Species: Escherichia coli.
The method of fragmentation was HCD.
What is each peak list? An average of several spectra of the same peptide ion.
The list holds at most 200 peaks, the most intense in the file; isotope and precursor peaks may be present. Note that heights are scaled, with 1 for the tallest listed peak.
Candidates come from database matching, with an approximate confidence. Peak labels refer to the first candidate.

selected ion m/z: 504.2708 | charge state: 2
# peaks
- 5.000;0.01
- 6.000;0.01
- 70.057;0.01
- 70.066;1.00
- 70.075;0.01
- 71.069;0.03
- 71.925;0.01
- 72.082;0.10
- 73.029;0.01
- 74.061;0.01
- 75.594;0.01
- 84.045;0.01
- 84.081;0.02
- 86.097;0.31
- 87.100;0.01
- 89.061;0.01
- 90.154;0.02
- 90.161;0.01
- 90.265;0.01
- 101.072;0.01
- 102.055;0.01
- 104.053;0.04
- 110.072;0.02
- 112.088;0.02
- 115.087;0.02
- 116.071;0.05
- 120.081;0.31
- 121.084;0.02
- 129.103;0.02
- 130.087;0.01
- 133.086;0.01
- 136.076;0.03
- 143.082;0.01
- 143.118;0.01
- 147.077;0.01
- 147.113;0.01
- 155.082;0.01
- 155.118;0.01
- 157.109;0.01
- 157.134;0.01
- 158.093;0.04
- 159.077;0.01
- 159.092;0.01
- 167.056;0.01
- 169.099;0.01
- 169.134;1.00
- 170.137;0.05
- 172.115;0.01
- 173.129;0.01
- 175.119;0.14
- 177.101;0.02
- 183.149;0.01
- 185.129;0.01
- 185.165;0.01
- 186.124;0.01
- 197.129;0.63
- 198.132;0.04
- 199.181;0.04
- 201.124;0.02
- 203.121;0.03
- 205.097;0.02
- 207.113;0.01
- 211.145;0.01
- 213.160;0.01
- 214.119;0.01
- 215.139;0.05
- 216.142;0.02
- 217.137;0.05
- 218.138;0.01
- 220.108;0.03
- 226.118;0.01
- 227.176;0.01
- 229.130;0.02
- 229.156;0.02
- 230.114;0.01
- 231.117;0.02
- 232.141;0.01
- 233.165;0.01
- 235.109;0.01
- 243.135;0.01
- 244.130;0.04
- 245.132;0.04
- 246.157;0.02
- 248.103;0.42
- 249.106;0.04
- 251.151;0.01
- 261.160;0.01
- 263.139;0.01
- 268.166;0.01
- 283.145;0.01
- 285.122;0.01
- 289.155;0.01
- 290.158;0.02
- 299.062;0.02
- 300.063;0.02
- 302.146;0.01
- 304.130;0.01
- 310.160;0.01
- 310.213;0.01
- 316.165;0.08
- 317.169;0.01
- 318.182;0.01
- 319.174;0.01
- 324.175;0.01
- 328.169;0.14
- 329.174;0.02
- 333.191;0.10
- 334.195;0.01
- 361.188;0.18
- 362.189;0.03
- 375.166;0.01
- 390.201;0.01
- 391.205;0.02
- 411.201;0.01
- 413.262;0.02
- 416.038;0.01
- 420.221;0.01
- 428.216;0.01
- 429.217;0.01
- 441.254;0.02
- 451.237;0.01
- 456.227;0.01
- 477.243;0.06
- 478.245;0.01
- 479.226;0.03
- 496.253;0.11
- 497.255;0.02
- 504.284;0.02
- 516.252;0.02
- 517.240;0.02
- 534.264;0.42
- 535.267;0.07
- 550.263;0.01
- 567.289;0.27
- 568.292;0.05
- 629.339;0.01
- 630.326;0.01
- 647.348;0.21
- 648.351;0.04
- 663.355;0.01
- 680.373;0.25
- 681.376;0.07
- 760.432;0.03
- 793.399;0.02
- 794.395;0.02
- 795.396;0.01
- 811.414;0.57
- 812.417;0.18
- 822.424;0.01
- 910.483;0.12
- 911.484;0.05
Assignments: y1 at 175.12, y2 at 246.16, y3 at 333.19, y4 at 496.25, y5 at 567.29, y6 at 680.37, y7 at 811.41, y8 at 910.48, b2 at 197.13, b3 at 328.17, b4 at 441.25, y1-H2O at 157.11, y1-NH3 at 158.09, y2-NH3 at 229.13, y3-NH3 at 316.17, y4-H2O at 478.25, y4-NH3 at 479.23, y5-NH3 at 550.26, y7-H2O at 793.40, y7-NH3 at 794.40, b3-H2O at 310.16, a2 at 169.13, a4 at 413.26, LA-CO internal at 157.13, SA internal at 159.08, LA internal at 185.13, VM-CO internal at 203.12, AY-CO internal at 207.11, ML-CO internal at 217.14, VM internal at 231.12, AY internal at 235.11, ML internal at 245.13, imm P at 70.07, imm V at 72.08, imm L/I at 86.10, imm M at 104.05, imm R-NH3 at 112.09, imm Y at 136.08, imm P+i at 71.07, imm L/I+i at 87.10, a2+i at 170.14, b2+i at 198.13, ML-CO internal+i at 218.14, y3-NH3+i at 317.17, b3+i at 329.17, y3+i at 334.20, y4+i at 497.26, y5+i at 568.29, y6+i at 681.38, y7-NH3+i at 795.40, y7+i at 812.42, y8+i at 911.48
Call: PVMLAYSAR [0.99]
Formula: C45H74N12O12S | Share of listed intensity explained: 67% | Cleavages seen: 8 of 8 | Protein match: Glutamine synthetase (glnA, P0A9C5) | Protein positions: 330-338 | Species: Escherichia coli | Residues the ladder does not order: none